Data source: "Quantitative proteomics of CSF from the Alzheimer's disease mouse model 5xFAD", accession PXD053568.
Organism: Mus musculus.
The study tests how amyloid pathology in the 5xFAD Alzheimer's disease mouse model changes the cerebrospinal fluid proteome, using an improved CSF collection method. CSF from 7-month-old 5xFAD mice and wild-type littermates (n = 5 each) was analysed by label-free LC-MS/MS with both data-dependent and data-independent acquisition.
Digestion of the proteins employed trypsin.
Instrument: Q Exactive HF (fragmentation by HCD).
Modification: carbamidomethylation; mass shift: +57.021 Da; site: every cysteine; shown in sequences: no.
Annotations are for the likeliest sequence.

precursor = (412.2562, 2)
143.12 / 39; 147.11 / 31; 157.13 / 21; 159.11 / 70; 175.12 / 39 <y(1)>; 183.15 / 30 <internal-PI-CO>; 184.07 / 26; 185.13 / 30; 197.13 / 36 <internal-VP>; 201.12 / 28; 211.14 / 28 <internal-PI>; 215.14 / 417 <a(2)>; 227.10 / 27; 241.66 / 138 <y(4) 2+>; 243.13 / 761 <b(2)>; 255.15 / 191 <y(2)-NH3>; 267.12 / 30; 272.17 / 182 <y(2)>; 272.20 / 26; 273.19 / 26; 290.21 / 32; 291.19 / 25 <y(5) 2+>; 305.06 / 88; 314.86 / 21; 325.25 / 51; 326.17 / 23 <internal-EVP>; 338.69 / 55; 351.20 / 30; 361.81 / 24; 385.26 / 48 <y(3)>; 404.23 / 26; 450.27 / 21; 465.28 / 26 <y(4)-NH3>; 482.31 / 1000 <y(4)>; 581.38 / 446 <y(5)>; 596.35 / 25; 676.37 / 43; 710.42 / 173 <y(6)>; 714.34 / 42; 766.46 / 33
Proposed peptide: IEVPIPR [firm]
Modifications: none
Chemical formula: C38H66N10O10
Precursor error: +1.8 ppm
Bond coverage: 6 of 6
From protein: Contactin-1 (Cntn1, P12960)
Species: Mus musculus
Specificity: one end was not made by the enzyme
Stretches of unproven order: none